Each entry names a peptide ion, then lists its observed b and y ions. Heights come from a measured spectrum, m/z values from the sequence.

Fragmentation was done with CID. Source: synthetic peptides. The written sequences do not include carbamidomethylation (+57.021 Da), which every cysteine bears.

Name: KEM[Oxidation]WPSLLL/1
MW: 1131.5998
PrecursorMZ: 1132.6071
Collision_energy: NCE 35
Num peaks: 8
542.355 8 y5
591.260 14 b4
728.434 9 y6
775.344 13 b6
875.470 3 y7
888.428 51 b7
1001.512 100 b8
1004.512 2 y8

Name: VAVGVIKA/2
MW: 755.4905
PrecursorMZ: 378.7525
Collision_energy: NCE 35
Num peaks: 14
171.113 31 b2
270.181 2 b3
293.700 4 y6++
327.203 18 b4
329.218 1 y7++
331.234 2 y3
334.229 10 b7++
426.271 2 b5
430.302 29 y4
487.324 7 y5
539.355 3 b6
586.392 100 y6
657.429 2 y7
667.450 1 b7

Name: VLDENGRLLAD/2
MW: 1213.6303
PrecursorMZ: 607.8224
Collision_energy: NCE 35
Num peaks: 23
205.082 10 y2
213.160 6 b2
318.166 4 y3
328.187 6 b3
431.250 4 y4
444.233 2 y8++
449.243 10 b8++
457.229 6 b4
501.746 12 y9++
505.785 34 b9++
541.304 100 b10++
558.288 10 y10++
571.272 9 b5
587.351 8 y5
628.294 2 b6
644.373 9 y6
758.416 10 y7
784.395 9 b7
887.458 8 y8
897.479 15 b8
1002.485 27 y9
1010.563 44 b9
1081.600 2 b10

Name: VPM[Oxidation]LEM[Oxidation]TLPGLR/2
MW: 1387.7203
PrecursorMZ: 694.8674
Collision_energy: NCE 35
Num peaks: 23
288.203 3 y2
328.708 2 y6++
344.164 2 b3
345.224 5 y3
442.277 100 y4
457.248 7 b4
466.747 1 y8++
523.289 3 y9++
555.361 12 y5
586.291 9 b5
596.807 15 y10++
645.333 95 y11++
656.409 10 y6
733.326 5 b6
803.444 16 y7
834.374 6 b7
932.487 17 y8
947.458 31 b8
1044.510 2 b9
1045.571 15 y9
1101.532 2 b10
1192.606 8 y10
1214.616 5 b11

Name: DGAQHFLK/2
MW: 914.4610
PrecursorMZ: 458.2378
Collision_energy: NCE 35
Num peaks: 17
147.113 10 y1
173.056 5 b2
244.093 5 b3
260.197 10 y2
272.666 1 y4++
328.643 4 b6++
336.695 2 y5++
372.151 16 b4
385.185 4 b7++
400.724 100 y7++
407.265 12 y3
509.210 6 b5
544.324 18 y4
656.279 15 b6
672.383 10 y5
743.420 3 y6
769.363 22 b7

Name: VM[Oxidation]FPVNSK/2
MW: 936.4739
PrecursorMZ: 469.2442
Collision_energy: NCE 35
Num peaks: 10
234.145 2 y2
247.111 27 b2
348.188 3 y3
394.180 17 b3
419.710 16 y7++
447.256 2 y4
544.309 35 y5
590.301 1 b5
691.377 100 y6
838.413 3 y7